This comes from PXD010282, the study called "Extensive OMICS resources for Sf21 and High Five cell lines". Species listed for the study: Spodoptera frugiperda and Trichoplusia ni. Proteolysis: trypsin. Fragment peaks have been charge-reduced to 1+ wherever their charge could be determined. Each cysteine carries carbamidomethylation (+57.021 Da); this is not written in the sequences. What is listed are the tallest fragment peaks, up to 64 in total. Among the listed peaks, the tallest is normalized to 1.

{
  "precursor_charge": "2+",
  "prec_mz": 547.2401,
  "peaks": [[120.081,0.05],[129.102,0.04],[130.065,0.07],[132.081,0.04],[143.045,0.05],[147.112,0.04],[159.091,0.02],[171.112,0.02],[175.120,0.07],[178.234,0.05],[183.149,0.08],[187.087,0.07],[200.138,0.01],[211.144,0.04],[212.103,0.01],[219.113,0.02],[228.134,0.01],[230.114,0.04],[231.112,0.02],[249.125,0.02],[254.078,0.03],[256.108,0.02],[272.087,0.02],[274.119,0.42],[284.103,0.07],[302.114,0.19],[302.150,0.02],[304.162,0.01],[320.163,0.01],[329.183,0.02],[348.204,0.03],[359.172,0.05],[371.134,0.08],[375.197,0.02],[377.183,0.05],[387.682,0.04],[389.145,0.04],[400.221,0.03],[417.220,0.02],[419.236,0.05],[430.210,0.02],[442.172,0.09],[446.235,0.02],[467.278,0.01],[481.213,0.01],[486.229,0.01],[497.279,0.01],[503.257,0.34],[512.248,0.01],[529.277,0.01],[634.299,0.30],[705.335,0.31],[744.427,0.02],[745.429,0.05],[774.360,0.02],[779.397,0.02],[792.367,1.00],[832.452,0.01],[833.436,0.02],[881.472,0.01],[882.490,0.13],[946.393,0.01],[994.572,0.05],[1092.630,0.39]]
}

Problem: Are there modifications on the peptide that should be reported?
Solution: Negative.

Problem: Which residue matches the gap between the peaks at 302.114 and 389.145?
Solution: The difference is 87.031, which corresponds to serine (S), residue mass 87.032.

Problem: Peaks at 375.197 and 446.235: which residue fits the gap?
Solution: For a gap of 71.038, the match is alanine (A), with residue mass 71.037.

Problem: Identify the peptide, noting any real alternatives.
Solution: DWSAMGAAER (99%)

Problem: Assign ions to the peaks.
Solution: 159.091 (immonium W); 175.120 (y1); 274.119 (a2); 284.103 (b2-H2O); 302.114 (b2); 304.162 (y2); 371.134 (b3-H2O); 375.197 (y3); 387.682 (y8-H2O++); 389.145 (b3); 442.172 (b4-H2O); 446.235 (y4); 481.213 (y9-NH3++); 486.229 (y5-NH3); 503.257 (y5); 634.299 (y6); 705.335 (y7); 774.360 (y8-H2O); 792.367 (y8)

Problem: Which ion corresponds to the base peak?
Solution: The ion at m/z 792.367 is y8, corresponding to the last 8 residues (SAMGAAER), charge 1+.